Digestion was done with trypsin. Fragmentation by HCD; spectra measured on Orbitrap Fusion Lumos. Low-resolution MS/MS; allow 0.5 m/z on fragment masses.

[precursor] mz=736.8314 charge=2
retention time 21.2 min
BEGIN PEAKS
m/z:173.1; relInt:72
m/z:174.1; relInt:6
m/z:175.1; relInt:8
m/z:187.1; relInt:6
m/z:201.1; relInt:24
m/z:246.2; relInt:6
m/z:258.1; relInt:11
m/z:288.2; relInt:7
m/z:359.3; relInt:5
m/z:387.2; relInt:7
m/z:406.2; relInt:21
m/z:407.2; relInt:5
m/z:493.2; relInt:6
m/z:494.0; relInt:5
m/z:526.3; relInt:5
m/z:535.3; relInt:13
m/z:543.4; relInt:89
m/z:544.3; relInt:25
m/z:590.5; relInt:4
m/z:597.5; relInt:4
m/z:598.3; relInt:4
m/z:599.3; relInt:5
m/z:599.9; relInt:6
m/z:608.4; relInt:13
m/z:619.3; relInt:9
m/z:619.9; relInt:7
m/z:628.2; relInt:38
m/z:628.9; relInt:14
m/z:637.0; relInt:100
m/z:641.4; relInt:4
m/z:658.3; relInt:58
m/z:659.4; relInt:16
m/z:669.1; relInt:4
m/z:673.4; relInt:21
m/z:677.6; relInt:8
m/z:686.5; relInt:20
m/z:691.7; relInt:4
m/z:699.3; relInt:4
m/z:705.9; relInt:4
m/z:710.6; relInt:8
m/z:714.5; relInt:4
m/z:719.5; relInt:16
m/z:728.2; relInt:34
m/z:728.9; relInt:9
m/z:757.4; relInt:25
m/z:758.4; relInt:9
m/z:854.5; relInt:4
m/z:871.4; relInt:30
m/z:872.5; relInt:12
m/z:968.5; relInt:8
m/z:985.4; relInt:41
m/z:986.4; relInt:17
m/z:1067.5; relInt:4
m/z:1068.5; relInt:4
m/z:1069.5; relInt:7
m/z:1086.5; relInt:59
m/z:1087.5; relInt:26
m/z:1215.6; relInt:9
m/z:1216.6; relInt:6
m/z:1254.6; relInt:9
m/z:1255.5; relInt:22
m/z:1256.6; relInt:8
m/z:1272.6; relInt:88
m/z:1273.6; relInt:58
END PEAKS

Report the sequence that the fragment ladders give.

Precursor m/z 736.8314 at 2+ works out to 1471.648 Da neutral mass.

Take water plus a proton (19.018) as the start and read the y series from the C-terminus:
y1 175.1: +156.1 = R
y2 246.2: +71.1 = A
y3 406.2: +160.0 = C(+57.02)
y4 543.4: +137.2 = H
y5 658.3: +114.9 = D
y6 757.4: +99.1 = V
y7 871.4: +114.0 = N
y8 985.4: +114.0 = N
y9 1086.5: +101.1 = T
y10 1215.6: +129.1 = E
y11 1272.6: +57.0 = G
Difference between MH+ and the last y ion: 200.1 = a gap (could be A + E, or L/I + S, or T + V, in either order)

b ions read from the N-terminal end; the starting point is a proton (1.007):
b2 201.1: +200.1 = a gap (could be A + E, or L/I + S, or T + V, in either order)
b3 258.1: +57.0 = G
b4 387.2: +129.1 = E
b ion 1067.5: +680.3 = a stretch that the mass alone does not identify
Going from the last b ion to the whole peptide (MH+ minus water): 387.1 = a stretch that the mass alone does not identify

These steps get as far as [200.1 Da]GETNNVDHC[Carbamidomethyl]AR, leaving the gaps open.

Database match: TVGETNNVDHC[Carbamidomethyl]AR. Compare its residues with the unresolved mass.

TV weighs 200.116, for the gap of 200.1.
The whole peptide comes to 1471.647 Da, against 1471.648 measured.

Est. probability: 99%
Fragment assignments: 637.0: y11^2, 543.4: y4, 1272.6: y11, 173.1: a2, 1086.5: y9, 658.3: y5, 1273.6: y11 M+1, 985.4: y8, 728.2: p-18^2, 871.4: y7, 1087.5: y9 M+1, 757.4: y6, 544.3: y4 M+1, 201.1: b2, 1255.5: y11-17, 406.2: y3, 686.5: y12^2, 986.4: y8 M+1, 659.4: y5 M+1, 608.4: y10^2, 872.5: y7 M+1, 258.1: b3, 758.4: y6 M+1, 1215.6: y10, 1254.6: y11-18, 1256.6: y11-17 M+1, 968.5: y8-17, 175.1: y1, 1069.5: y9-17, 387.2: b4, 246.2: y2, 493.2: y8^2, 1216.6: y10 M+1, 407.2: y3 M+1, 599.3: y10-18^2, 526.3: y4-17, 359.3: a4, 699.3: b7-17, 854.5: y7-17, 1068.5: y9-18, 1067.5: b10